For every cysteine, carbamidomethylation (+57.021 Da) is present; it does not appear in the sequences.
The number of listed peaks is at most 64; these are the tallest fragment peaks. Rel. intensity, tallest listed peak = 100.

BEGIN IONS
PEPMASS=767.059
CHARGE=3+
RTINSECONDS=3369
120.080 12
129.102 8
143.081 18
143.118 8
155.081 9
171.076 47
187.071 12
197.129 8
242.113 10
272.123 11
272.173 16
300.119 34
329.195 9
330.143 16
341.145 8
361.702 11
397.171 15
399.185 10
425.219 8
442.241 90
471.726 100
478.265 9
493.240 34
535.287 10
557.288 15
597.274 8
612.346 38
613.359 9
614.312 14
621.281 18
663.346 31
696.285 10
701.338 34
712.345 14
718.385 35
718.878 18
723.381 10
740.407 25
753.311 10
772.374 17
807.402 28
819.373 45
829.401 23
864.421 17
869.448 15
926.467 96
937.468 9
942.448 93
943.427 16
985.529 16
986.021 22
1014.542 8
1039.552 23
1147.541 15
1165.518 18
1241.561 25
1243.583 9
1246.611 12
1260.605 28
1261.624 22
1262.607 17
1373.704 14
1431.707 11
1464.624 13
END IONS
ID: GSQGPP(+15.99)GPIGP(+15.99)P(+15.99)GLIGEQGIP(+15.99)GPR
Confidence in the match: 70%
Could also be: anything else [30%]
Precursor neutral mass: 2298.155 Da
Fragment matches:
| m/z | ion |
|---|---|
| 272.173 | y2 +PR |
| 329.195 | y3 +G |
| 442.241 | y4 +P(+15.99) |
| 612.346 | y6 +GI |
| 740.407 | y7 +Q |
| 869.448 | y8 +E |
| 926.467 | y9 +G |
| 1039.552 | y10 +I |
| 718.385 | y14(2+) |
| 985.529 | y20(2+) |
| 330.143 | b4 |
| 597.274 | b7 +PP(+15.99)G |
| 807.402 | b9 +PI |
| 864.421 | b10 +G |
| 1147.541 | b13 +P(+15.99)P(+15.99)G |
| 1260.605 | b14 +L |
| 1373.704 | b15 +I |
| 425.219 | y4-NH3 |
| 723.381 | y7-NH3 |
| 1243.583 | b14-NH3 |
| 341.145 | int(GP(+15.99)P(+15.99)G) |
| 478.265 | int(PP(+15.99)GPI) |
| 535.287 | int(PP(+15.99)GPIG) |

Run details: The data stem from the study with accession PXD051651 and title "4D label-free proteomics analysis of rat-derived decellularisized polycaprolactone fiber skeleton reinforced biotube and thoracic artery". Sample species: Rattus norvegicus. Sample conditions: material: decellularized polycaprolactone fiber reinforced biotube. Cleaved with trypsin. MS instrument: Orbitrap Fusion | fragmentation: HCD.